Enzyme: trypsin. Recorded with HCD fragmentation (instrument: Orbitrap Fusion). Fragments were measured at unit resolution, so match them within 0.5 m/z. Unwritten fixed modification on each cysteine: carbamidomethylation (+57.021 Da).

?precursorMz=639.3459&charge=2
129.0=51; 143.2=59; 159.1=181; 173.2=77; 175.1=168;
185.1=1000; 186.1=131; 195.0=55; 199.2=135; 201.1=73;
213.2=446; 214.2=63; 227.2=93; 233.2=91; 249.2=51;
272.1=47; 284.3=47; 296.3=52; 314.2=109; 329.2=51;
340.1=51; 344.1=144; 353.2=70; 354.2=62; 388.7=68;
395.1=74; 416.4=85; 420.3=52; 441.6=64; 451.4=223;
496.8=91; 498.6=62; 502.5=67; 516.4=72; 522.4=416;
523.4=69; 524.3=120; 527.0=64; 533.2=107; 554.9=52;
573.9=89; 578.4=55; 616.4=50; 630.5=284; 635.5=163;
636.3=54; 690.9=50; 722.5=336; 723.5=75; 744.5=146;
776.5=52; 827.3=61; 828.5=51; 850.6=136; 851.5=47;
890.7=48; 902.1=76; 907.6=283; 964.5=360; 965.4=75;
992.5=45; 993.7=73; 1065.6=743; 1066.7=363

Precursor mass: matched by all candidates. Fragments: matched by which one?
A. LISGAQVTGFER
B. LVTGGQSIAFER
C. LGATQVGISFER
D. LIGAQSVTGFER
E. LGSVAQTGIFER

Option B. The number of matched b and y ions is 8 for A, 13 for B, 4 for C, 6 for D and 5 for E.

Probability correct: 99%
Ion assignments: 175.1 [y1]; 451.4 [y3]; 522.4 [y4]; 635.5 [y5]; 722.5 [y6]; 850.6 [y7]; 907.6 [y8]; 964.5 [y9]; 1065.6 [y10]; 213.2 [b2]; 314.2 [b3]; 890.7 [y8-NH3]; 573.9 [y11-H2O++]; 296.3 [b3-H2O]; 185.1 [a2]; 630.5 [p-H2O++]; 523.4 [y4 M+1]; 723.5 [y6 M+1]; 851.5 [y7 M+1]; 965.4 [y9 M+1]; 1066.7 [y10 M+1]